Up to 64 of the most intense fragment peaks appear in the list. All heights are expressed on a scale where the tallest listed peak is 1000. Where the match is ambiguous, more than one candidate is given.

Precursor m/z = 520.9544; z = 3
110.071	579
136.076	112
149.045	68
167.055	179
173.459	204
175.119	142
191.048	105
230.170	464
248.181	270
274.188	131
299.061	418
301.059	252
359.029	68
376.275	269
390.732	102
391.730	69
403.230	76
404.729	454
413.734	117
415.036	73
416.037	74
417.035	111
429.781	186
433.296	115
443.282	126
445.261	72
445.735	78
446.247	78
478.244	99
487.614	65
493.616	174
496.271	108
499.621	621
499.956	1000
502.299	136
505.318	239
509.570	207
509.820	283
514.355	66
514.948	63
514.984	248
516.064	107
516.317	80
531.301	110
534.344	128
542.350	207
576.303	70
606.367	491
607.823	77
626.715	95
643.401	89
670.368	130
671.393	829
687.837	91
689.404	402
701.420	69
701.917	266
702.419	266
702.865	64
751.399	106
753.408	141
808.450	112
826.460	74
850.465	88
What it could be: {"[+229.1629]-VNVEHM[+15.9949]TEK[+229.1629]": "99%"}
Modified residues: a TMT 6/10/11-plex tag on the N-terminus, oxidation on M6 and a TMT 6/10/11-plex tag on K9
Elemental formula: C61[13C]8H115N15[15N]2O21S
Calculated monoisotopic mass: 1559.8383 Da
Matched intensity: 53%
Bonds covered: 7 of 8
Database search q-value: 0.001
Taxon: Homo sapiens
Measured neutral mass: 1559.841 Da
Stretches of unproven order: V1-N2
Marked peaks: 499.956 parent-CH4SO+++ isotope; 671.393 b4; 499.621 parent-CH4SO+++; 110.071 H immonium; 606.367 y3; 230.170 intact tag; 404.729 b5++; 689.404 y4-CH4SO; 376.275 y1; 505.318 y2; 542.350 b3; 753.408 y4; 443.282 b2; 413.734 y5-CH4SO++; 808.450 b5; 478.244 b6++; 643.401 a4; 445.735 y5++; 826.460 y5-CH4SO; 514.355 a3; 514.948 parent-H2O+++

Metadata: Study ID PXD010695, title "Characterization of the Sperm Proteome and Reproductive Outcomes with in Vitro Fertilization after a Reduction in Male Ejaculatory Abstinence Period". Material from Homo sapiens was analysed. The sample: material: sperm from semen; clinical group: normal. Digested with trypsin. Data were collected with HCD fragmentation on Orbitrap Fusion.